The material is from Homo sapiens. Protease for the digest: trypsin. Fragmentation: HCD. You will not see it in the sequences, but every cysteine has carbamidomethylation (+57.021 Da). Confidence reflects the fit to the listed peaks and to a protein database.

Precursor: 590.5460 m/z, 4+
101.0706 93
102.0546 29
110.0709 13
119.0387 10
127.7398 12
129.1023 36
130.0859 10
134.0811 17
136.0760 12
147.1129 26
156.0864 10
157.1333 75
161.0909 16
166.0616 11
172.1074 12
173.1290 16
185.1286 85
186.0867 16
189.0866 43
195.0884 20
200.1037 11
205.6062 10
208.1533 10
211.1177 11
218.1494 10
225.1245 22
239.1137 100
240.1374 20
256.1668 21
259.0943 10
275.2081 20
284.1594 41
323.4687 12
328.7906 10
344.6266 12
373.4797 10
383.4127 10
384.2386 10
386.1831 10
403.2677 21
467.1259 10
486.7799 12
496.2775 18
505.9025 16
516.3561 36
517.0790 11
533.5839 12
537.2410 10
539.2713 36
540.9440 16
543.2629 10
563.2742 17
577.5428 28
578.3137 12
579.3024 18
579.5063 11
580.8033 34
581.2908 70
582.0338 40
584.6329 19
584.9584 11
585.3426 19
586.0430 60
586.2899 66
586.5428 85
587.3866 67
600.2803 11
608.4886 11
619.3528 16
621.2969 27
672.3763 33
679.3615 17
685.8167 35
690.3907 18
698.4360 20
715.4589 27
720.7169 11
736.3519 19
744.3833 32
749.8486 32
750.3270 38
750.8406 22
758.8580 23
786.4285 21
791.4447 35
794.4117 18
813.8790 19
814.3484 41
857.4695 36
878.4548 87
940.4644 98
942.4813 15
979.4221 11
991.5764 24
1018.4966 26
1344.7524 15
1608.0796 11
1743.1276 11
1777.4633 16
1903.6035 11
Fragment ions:
y1 +K: 147.1129
y2 +K: 275.2081
y3 +Q: 403.2677
y4 +L: 516.3561
y5 +A: 587.3866
y6 +Q: 715.4589
y8 2+ +EQ: 486.7799
y18 3+: 744.3833
b2 +QA: 200.1037
b5 +EDR: 600.2803
y1-H2O: 129.1023
y1-NH3: 130.0859
y13-H2O 2+: 791.4447
b11-NH3 2+: 685.8167
b12-NH3 2+: 750.3270
b13-NH3 2+: 814.3484
a1: 101.0706
a2: 172.1074
prec-H2O 4+: 586.0430
prec-NH3 4+: 586.2899
imm. E: 102.0546
prec-NH3 4+ iso1: 586.5428
Rank 1: QAEDRCKQLEEEQQALQKK
Conf.: very strong, 99%
Not ruled out: none found
Elemental formula: C96H163N31O36S; Monoisotopic mass: 2358.1598 Da; Explained intensity: 31%; Protein: Tropomyosin beta chain (TPM2, P07951); Taxon: Homo sapiens; Precursor neutral mass: 2358.155 Da; Stretches of unproven order: E3-R5, C6-E11, E12-Q13